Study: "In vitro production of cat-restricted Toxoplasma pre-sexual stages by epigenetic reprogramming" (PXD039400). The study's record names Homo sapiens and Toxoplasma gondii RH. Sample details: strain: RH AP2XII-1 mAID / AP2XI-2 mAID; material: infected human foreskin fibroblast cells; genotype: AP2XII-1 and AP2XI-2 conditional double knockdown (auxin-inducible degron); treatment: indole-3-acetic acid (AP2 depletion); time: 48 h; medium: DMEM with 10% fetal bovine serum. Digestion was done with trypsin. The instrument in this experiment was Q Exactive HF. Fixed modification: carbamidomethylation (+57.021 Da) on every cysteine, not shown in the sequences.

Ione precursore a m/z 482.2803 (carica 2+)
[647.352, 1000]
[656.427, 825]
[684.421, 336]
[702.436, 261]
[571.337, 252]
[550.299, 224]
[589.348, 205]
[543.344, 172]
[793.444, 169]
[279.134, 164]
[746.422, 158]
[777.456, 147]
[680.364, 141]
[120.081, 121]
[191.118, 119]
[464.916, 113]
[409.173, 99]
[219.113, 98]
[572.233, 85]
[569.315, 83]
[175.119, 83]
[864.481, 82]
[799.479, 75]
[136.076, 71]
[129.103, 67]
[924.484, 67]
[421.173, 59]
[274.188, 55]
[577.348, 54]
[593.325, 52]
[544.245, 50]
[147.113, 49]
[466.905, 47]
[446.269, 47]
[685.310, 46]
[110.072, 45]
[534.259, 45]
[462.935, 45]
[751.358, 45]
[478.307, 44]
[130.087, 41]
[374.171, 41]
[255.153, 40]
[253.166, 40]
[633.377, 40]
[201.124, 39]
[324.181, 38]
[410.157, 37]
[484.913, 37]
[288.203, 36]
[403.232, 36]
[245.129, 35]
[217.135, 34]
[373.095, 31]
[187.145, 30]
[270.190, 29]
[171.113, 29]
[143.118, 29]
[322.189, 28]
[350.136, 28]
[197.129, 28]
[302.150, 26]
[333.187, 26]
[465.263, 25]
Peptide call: VALSDFALK
Est. probability: 0.90
Competing matches: none found
PTMs: none
Chemical formula: C45H74N10O13
Calculated mass: 962.5437 Da
Explained intensity: 12%
Backbone bonds with an ion: 6 of 8
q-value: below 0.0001
Protein match: Tyrosine kinase-like (TKL) protein (BN1205_042170, V5AXL6)
Location: 2847-2855
Taxon: Toxoplasma gondii
Marked peaks: 147.113 = y1+, 478.307 = y4+, 593.325 = y5+, 680.364 = y6+, 793.444 = y7+, 864.481 = y8+, 171.113 = b2+, 129.103 = y1-H2O+, 130.087 = y1-NH3+, 143.118 = a2+, 120.081 = imm(F)